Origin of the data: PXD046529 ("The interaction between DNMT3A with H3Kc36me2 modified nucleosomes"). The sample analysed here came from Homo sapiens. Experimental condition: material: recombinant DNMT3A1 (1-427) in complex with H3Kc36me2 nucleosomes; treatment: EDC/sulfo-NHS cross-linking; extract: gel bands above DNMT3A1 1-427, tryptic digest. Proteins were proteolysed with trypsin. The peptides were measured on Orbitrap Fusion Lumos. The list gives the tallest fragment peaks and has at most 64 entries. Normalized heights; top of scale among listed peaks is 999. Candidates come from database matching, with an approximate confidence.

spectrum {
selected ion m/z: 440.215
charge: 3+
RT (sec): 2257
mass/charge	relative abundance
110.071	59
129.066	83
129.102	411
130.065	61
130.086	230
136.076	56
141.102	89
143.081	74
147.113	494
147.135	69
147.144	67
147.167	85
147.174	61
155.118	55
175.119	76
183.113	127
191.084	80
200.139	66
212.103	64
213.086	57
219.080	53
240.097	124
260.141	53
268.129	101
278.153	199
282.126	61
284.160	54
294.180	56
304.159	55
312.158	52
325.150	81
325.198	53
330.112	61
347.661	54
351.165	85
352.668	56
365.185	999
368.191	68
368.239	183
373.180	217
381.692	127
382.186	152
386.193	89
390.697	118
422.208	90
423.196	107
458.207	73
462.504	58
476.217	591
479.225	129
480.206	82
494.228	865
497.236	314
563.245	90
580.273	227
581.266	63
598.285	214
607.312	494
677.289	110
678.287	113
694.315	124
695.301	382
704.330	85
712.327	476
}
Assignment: [Glu->pyro-Glu]-EQKETNIESMK
How sure: likely, 70%
Also possible: something else (unlikely, 30%)
Neutral mass: 1317.623 Da
Marked peaks: 129.102 [y1-H2O], 130.086 [y1-NH3], 147.113 [y1], 191.084 [SM-CO internal], 212.103 [a2], 219.080 [SM internal], 240.097 [b2], 260.141 [y2-H2O], 278.153 [y2], 304.159 [y5^2], 347.661 [b6-H2O^2], 351.165 [b3-NH3], 352.668 [y6-NH3^2], 365.185 [y3], 368.191 [b3], 476.217 [y4-H2O], 479.225 [b4-H2O], 480.206 [b4-NH3], 494.228 [y4], 497.236 [b4], 580.273 [b5-H2O], 598.285 [b5], 607.312 [y5], 694.315 [b6-H2O], 695.301 [b6-NH3], 704.330 [y6-NH3], 712.327 [b6]